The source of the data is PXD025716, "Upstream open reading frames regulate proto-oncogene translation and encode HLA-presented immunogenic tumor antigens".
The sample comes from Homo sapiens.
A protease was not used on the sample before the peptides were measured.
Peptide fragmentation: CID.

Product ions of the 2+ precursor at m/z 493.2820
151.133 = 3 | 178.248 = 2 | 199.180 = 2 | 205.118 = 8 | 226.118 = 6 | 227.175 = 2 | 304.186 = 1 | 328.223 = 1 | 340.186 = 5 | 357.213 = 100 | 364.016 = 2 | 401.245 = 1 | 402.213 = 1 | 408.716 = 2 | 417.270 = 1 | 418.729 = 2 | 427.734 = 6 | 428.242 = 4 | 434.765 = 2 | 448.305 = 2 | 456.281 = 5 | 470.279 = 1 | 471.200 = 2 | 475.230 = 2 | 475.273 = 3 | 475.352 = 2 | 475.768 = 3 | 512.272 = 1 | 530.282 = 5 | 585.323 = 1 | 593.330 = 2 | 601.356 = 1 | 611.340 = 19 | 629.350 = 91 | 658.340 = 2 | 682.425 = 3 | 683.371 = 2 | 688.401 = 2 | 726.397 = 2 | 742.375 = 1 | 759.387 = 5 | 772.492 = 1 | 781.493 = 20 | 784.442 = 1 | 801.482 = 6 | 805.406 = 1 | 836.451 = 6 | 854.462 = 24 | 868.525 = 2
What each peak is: 199.180 -> a2, 226.118 -> internal PQ, 227.175 -> b2, 328.223 -> b3, 340.186 -> y3-NH3, 357.213 -> y3, 456.281 -> y4, 512.272 -> b5-H2O, 530.282 -> b5, 601.356 -> a6, 611.340 -> b6-H2O, 629.350 -> b6, 658.340 -> y6, 726.397 -> b7, 759.387 -> y7, 836.451 -> b8-H2O, 854.462 -> b8
Shortlist:
1) ILTSDVPQI: 0.95
Mods: none | Molecular formula: C44H76N10O15 | Calculated mass: 984.5492 Da | Explained intensity: 75% | Bond coverage: 6 of 8 | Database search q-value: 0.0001 | From protein: Serine/threonine-protein phosphatase 6 regulatory subunit 1 (PPP6R1, Q9UPN7) | Location: 84-92
Probable co-eluting peptide: ALLDRIVSV/2 at m/z 493.31, with 205.118 -> y2, 304.186 -> y3, 417.270 -> y4, 682.425 -> b6, 688.401 -> y6, 781.493 -> b7, 801.482 -> y7, 868.525 -> b8